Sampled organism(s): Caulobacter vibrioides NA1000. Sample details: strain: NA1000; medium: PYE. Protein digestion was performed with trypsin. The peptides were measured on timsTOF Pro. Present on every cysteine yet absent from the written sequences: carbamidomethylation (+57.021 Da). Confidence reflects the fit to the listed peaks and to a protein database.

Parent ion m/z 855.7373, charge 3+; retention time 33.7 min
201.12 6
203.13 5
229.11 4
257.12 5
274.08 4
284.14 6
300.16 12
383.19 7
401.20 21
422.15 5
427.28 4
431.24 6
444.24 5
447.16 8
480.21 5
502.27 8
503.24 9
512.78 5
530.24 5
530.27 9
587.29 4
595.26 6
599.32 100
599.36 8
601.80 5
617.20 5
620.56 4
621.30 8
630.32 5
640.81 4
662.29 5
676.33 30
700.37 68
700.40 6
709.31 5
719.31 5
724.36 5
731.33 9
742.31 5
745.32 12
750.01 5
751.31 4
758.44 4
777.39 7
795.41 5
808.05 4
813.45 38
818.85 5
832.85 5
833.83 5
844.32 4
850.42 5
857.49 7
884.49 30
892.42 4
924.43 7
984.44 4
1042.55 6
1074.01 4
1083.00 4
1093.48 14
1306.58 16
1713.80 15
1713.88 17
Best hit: DLATFQTNSDGGVGCGTALTPAGQAR
Est. probability: 0.99
Other candidates: none
Elemental formula: C105H169N33O40S
Theoretical neutral mass: 2564.1925 Da
Cleavages seen: 13 of 25
Protein: TonB-dependent receptor (CCNA_03444, A0A0H3CDA5)
Organism: Caulobacter vibrioides
Neutral mass: 2564.190 Da
Order not shown by the fragments: D1-T4, F5-Q6, N8-D10, G11-V13, G16-T17, G23-R26
Peak labels: 599.32 y6+, 700.37 y7+, 813.45 y8+, 676.33 b6+, 884.49 y9+, 401.20 b4+, 1306.58 b13+, 1093.48 b10+, 300.16 y6++, 530.27 b5-H2O+, 502.27 y5+, 621.30 y13-H2O++, 383.19 b4-H2O+, 777.39 b7+, 1042.55 y11+, 201.12 a2+, 431.24 y4+, 601.80 y12++, 257.12 int. AGQ, 512.78 y11-H2O++, 630.32 y13++, 1083.00 y22++, 1074.01 y22-H2O++